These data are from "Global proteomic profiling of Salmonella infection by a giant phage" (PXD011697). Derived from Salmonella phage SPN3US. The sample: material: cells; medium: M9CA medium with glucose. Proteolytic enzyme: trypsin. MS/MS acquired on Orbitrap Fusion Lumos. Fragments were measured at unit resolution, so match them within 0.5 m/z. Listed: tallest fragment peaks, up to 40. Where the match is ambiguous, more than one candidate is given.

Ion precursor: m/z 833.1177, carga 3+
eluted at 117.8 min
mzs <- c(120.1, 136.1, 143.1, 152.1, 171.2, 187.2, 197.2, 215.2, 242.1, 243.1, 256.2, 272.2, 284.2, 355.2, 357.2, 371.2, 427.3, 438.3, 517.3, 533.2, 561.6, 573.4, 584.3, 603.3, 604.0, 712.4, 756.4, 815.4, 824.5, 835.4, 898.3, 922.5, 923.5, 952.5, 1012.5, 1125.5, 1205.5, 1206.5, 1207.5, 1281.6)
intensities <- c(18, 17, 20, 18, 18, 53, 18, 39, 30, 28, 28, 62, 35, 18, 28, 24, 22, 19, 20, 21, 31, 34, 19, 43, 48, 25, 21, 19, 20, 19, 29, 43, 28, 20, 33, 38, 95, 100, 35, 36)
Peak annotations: y5 at 573.4 | y7 +FD at 835.4 | y8 +S at 922.5 | y10 +PW at 1205.5 | y10 2+ at 603.3 | b7 at 756.4 | b8 2+ +P at 427.3 | b9 +V at 952.5 | b11 2+ +LG at 561.6 | b3-NH3 at 355.2 | a2 at 215.2 | imm F at 120.1 | y8 M+1 at 923.5
Best candidate: LQ(+0.98)ESSPLPVLGAVPWSFDLIATR
Estimated probability: 65%
Precursor neutral mass: 2496.331 Da